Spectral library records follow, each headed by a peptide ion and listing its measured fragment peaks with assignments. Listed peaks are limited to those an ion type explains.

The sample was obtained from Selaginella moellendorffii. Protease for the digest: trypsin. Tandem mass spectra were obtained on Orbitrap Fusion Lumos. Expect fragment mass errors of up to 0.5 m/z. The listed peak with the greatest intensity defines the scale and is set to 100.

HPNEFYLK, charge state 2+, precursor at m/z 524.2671
<pre>
(235.2, 3) b2
(456.0, 20) y7(2+)
(515.6, 100) prec-H2O(2+)
(570.4, 2) y4
(699.6, 2) y5
(788.6, 3) b6
(789.6, 2) b6 isotope
(796.6, 3) y6-NH3
(797.6, 2) y6-NH3 isotope
(813.6, 7) y6
(814.6, 4) y6 isotope
(883.6, 3) b7-H2O
(884.7, 2) b7-H2O isotope
(901.7, 5) b7
(902.6, 3) b7 isotope
(910.7, 19) y7
(911.7, 9) y7 isotope
</pre>
Posterior probability: 99%

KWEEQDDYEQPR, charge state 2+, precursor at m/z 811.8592
<pre>
(444.4, 9) b3
(529.4, 14) y4
(683.6, 8) b5-H2O
(692.5, 100) y5
(693.5, 22) y5 isotope
(789.6, 14) y6-H2O
(798.7, 22) b6-H2O
(799.8, 14) b6-H2O isotope
(803.3, 42) prec-H2O(2+)
(922.6, 30) y7
(931.6, 49) b7
(1050.7, 37) y8
(1179.8, 47) y9
(1180.7, 25) y9 isotope
(1223.7, 20) b9
(1224.7, 7) b9 isotope
(1290.8, 11) y10-H2O
(1291.9, 5) y10-H2O isotope
(1308.8, 53) y10
(1309.8, 16) y10 isotope
(1351.9, 25) b10
(1352.8, 6) b10 isotope
(1495.0, 47) y11
(1496.0, 21) y11 isotope
</pre>
Posterior probability: 99%